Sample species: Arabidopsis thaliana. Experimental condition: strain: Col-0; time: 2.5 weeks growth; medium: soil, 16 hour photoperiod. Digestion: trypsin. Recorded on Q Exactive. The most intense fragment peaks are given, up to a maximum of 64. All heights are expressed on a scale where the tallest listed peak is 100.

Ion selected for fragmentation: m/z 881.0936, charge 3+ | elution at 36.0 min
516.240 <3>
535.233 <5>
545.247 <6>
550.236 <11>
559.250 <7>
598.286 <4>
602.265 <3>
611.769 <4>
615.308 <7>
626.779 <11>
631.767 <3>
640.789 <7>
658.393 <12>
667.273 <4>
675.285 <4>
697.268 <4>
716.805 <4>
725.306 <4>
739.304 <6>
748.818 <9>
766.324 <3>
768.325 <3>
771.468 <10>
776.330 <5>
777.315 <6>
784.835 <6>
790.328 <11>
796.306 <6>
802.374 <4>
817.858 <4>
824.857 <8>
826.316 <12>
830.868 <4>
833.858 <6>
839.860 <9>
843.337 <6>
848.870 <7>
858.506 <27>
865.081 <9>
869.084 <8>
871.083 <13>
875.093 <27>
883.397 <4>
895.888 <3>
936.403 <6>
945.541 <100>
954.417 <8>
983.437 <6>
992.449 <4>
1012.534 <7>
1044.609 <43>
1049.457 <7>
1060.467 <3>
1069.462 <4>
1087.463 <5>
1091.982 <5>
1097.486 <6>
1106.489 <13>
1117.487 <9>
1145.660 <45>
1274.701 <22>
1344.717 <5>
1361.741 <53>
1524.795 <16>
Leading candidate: SKSSPDAEKYYSETVSSLNNVLAK, carrying an aluminium ion in place of three protons (+23.958 Da) at an undetermined site (90%)
Precursor neutral mass: 2640.259 Da
Ions assigned: 658.393 [y6] | 771.468 [y7] | 858.506 [y8] | 945.541 [y9] | 1044.609 [y10] | 1145.660 [y11] | 1274.701 [y12] | 1361.741 [y13] | 1524.795 [y14] | 697.268 [b7] | 826.316 [b8] | 954.417 [b9] | 1117.487 [b10] | 559.250 [b10++] | 748.818 [b13++] | 848.870 [b15++] | 992.449 [b18++] | 1049.457 [b19++] | 1106.489 [b20++] | 1344.717 [y13-NH3] | 936.403 [b9-H2O] | 550.236 [b10-H2O++] | 631.767 [b11-H2O++] | 675.285 [b12-H2O++] | 790.328 [b14-H2O++] | 839.860 [b15-H2O++] | 983.437 [b18-H2O++] | 1097.486 [b20-H2O++] | 875.093 [p-H2O+++]